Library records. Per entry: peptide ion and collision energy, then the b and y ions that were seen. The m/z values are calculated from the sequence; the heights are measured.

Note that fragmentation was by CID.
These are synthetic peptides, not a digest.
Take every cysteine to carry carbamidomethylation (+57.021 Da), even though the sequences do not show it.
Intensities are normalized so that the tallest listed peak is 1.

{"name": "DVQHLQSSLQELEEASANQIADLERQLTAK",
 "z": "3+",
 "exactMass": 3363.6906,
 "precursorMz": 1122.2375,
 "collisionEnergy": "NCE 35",
 "mz": [319.198, 343.161, 358.724, 361.185, 432.282, 480.220, 504.759, 560.340, 568.788, 572.820, 593.304, 629.362, 633.310, 689.852, 693.391, 716.441, 721.363, 750.412, 754.373, 785.931, 808.395, 818.894, 829.447, 845.484, 854.413, 864.966, 895.427, 897.929, 929.487, 933.447, 958.568, 990.469, 994.008, 1008.511, 1050.550, 1054.498, 1073.595, 1111.040, 1136.569, 1144.632, 1146.559, 1179.101, 1204.072, 1235.643, 1257.716, 1260.614, 1265.612, 1279.159, 1322.675, 1325.136, 1378.696, 1385.775, 1386.704, 1403.186, 1443.246, 1467.215, 1499.818, 1507.739, 1511.776, 1523.757, 1570.855, 1574.281, 1575.805, 1609.800, 1625.339, 1636.781, 1657.887, 1707.818, 1728.924, 1857.966, 1865.888, 1987.009],
 "intensity": [0.02, 0.01, 0.01, 0.01, 0.01, 0.17, 0.02, 0.03, 0.04, 0.04, 0.21, 0.07, 0.02, 0.05, 0.08, 0.09, 0.19, 0.06, 0.04, 0.04, 0.07, 0.05, 0.14, 0.08, 0.05, 0.09, 0.08, 0.07, 0.15, 0.06, 0.25, 0.12, 0.13, 1.00, 0.19, 0.10, 0.31, 0.20, 0.06, 0.19, 0.06, 0.07, 0.08, 0.32, 0.09, 0.06, 0.09, 0.39, 0.85, 0.08, 0.77, 0.08, 0.55, 0.07, 0.80, 0.07, 0.08, 0.08, 0.32, 0.14, 0.06, 0.09, 0.02, 0.10, 0.03, 0.04, 0.03, 0.07, 0.04, 0.02, 0.02, 0.02],
 "ann": ["y3", "b3", "y6++", "b6++", "y4", "b4", "b9++", "y5", "b10++", "y10++", "b5", "y11++", "b11++", "b12++", "y12++", "y6", "b6", "y13++", "b13++", "y14++", "b7", "b14++", "y15++", "y7", "b15++", "y16++", "b8", "b16++", "y17++", "b17++", "y8", "b18++", "y18++", "b9", "y19++", "b19++", "y9", "b20++", "b10", "y10", "b21++", "y21++", "b22++", "y22++", "y11", "b23++", "b11", "y23++", "y24++", "b24++", "b12", "y12", "y25++", "b25++", "y26++", "b26++", "y13", "b13", "y27++", "b27++", "y14", "b28++", "y28++", "b29++", "y29++", "b14", "y15", "b15", "y16", "y17", "b17", "y18"]}

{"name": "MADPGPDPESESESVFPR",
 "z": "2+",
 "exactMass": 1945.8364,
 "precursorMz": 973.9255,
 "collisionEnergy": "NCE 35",
 "mz": [419.240, 472.186, 605.341, 684.266, 738.336, 766.847, 815.373, 821.415, 872.887, 910.361, 950.458, 1037.490, 1126.436, 1263.585, 1342.510, 1475.665, 1528.611, 1675.679],
 "intensity": [0.06, 0.01, 0.04, 0.05, 0.02, 0.01, 1.00, 0.03, 0.23, 0.03, 0.02, 0.03, 0.02, 0.19, 0.02, 0.04, 0.05, 0.04],
 "ann": ["y3", "b5", "y5", "b7", "y13++", "y14++", "y15++", "y7", "y16++", "b9", "y8", "y9", "b11", "y11", "b13", "y13", "b15", "b16"]}

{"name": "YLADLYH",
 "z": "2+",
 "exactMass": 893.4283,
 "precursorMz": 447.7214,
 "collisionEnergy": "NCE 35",
 "mz": [277.155, 319.140, 348.192, 432.224, 463.219, 547.251, 618.288, 731.372],
 "intensity": [0.38, 0.02, 0.04, 0.03, 0.02, 0.09, 1.00, 0.04],
 "ann": ["b2", "y2", "b3", "y3", "b4", "y4", "y5", "y6"]}

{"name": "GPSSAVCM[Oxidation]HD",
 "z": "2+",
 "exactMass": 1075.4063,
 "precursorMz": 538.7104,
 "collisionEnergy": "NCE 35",
 "mz": [155.081, 242.114, 271.104, 329.146, 339.123, 374.641, 400.183, 418.139, 461.673, 472.192, 499.251, 510.200, 578.170, 659.282, 677.238, 748.275, 806.317, 835.307, 922.339],
 "intensity": [0.02, 0.12, 0.07, 0.05, 0.02, 0.03, 0.18, 0.14, 0.11, 0.19, 0.18, 0.10, 0.74, 0.05, 1.00, 0.39, 0.02, 0.49, 0.32],
 "ann": ["b2", "b3", "y2", "b4", "y5++", "y6++", "b5", "y3", "y8++", "b9++", "b6", "y9++", "y4", "b7", "y5", "y6", "b8", "y7", "y8"]}

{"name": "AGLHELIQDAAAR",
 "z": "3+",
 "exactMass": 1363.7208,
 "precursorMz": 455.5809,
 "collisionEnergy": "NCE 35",
 "mz": [159.100, 175.119, 194.619, 242.150, 246.156, 252.132, 311.171, 316.162, 317.193, 367.713, 372.704, 379.209, 388.230, 431.743, 489.256, 503.257, 508.251, 524.775, 560.293, 562.296, 595.812, 618.838, 621.336, 631.316, 647.349, 734.420, 862.478],
 "intensity": [0.01, 0.05, 0.02, 0.02, 0.11, 0.04, 0.02, 0.31, 0.43, 0.26, 0.09, 0.03, 0.37, 0.75, 0.49, 1.00, 0.02, 0.33, 0.09, 0.01, 0.05, 0.03, 0.17, 0.38, 0.01, 0.36, 0.04],
 "ann": ["y3++", "y1", "y4++", "b3", "y2", "y5++", "b6++", "y6++", "y3", "b7++", "y7++", "b4", "y4", "b8++", "b9++", "y5", "b5", "b10++", "b11++", "y10++", "b12++", "y11++", "b6", "y6", "y12++", "b7", "b8"]}

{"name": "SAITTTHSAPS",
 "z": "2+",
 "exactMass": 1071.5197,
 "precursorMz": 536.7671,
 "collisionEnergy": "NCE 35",
 "mz": [203.103, 272.160, 361.172, 373.208, 401.190, 435.719, 457.733, 474.256, 484.246, 493.251, 498.231, 599.278, 700.326, 712.362, 799.394, 801.374, 870.432, 914.458],
 "intensity": [0.37, 0.02, 0.01, 0.03, 0.01, 0.02, 0.10, 0.04, 0.20, 0.07, 0.03, 0.03, 0.06, 0.03, 0.01, 0.09, 1.00, 0.02],
 "ann": ["y2", "b3", "y4", "b4", "y8++", "b9++", "y9++", "b5", "b10++", "y10++", "y5", "y6", "y7", "b7", "b8", "y8", "b9", "y9"]}

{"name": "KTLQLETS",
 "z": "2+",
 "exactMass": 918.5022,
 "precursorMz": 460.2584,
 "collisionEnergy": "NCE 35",
 "mz": [207.098, 230.150, 336.140, 343.234, 357.213, 407.737, 449.224, 471.293, 577.283, 584.377, 690.367, 713.419, 791.415, 814.467],
 "intensity": [0.54, 0.05, 0.30, 0.13, 0.03, 0.51, 0.42, 0.34, 0.16, 0.59, 0.07, 1.00, 0.02, 0.66],
 "ann": ["y2", "b2", "y3", "b3", "b6++", "b7++", "y4", "b4", "y5", "b5", "y6", "b6", "y7", "b7"]}

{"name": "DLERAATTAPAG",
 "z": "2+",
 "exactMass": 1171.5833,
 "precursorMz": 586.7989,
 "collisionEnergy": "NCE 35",
 "mz": [244.129, 315.166, 408.222, 416.214, 465.238, 472.743, 514.262, 517.262, 529.285, 549.283, 656.336, 757.384, 858.432, 929.469],
 "intensity": [0.43, 0.15, 0.01, 0.07, 0.05, 0.03, 0.17, 0.15, 0.02, 0.28, 0.19, 0.10, 0.28, 1.00],
 "ann": ["y3", "y4", "y9++", "y5", "b9++", "y10++", "b4", "y6", "y11++", "b11++", "b6", "b7", "b8", "b9"]}

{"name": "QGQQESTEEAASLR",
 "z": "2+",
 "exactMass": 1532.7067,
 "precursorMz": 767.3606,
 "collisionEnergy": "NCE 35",
 "mz": [288.203, 314.146, 375.235, 446.272, 517.309, 571.247, 646.352, 674.821, 775.394, 876.442, 963.474, 1017.412, 1088.449, 1092.517, 1159.486, 1220.575],
 "intensity": [0.12, 0.08, 0.64, 0.40, 0.44, 0.08, 0.40, 0.08, 0.28, 0.40, 1.00, 0.04, 0.04, 0.44, 0.12, 0.20],
 "ann": ["y2", "b3", "y3", "y4", "y5", "b5", "y6", "y12++", "y7", "y8", "y9", "b9", "b10", "y10", "b11", "y11"]}

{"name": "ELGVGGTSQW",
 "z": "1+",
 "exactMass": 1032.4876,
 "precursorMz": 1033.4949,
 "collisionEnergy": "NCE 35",
 "mz": [333.156, 399.224, 420.188, 513.267, 521.235, 578.257, 614.314, 635.278, 701.346, 734.347, 791.368, 829.405, 904.452],
 "intensity": [0.08, 0.02, 0.08, 0.03, 0.06, 0.47, 0.15, 0.73, 0.12, 0.24, 1.00, 0.62, 0.03],
 "ann": ["y2", "b4", "y3", "b6", "y4", "y5", "b7", "y6", "b8", "y7", "y8", "b9", "y9"]}

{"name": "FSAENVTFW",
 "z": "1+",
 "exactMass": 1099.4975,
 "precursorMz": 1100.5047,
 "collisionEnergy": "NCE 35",
 "mz": [435.187, 453.213, 549.230, 648.299, 666.325, 749.346, 795.367, 866.404, 896.415],
 "intensity": [0.02, 0.02, 0.09, 0.29, 0.02, 0.22, 0.03, 0.02, 1.00],
 "ann": ["b4", "y3", "b5", "b6", "y5", "b7", "y6", "y7", "b8"]}

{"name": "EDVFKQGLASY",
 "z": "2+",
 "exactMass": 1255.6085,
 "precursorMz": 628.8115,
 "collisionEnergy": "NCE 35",
 "mz": [182.081, 245.077, 269.113, 340.150, 344.145, 453.234, 457.243, 491.214, 494.759, 506.777, 510.256, 538.275, 564.290, 619.309, 638.314, 747.367, 766.409, 804.389, 913.478, 917.473, 988.510, 1012.546, 1075.542],
 "intensity": [0.13, 0.14, 0.71, 0.32, 0.25, 0.06, 0.16, 0.20, 0.06, 0.33, 0.15, 0.51, 0.01, 0.16, 0.27, 0.15, 1.00, 0.06, 0.91, 0.52, 0.77, 0.20, 0.17],
 "ann": ["y1", "b2", "y2", "y3", "b3", "y4", "y8++", "b4", "b9++", "y9++", "y5", "b10++", "y10++", "b5", "y6", "b6", "y7", "b7", "y8", "b8", "b9", "y9", "b10"]}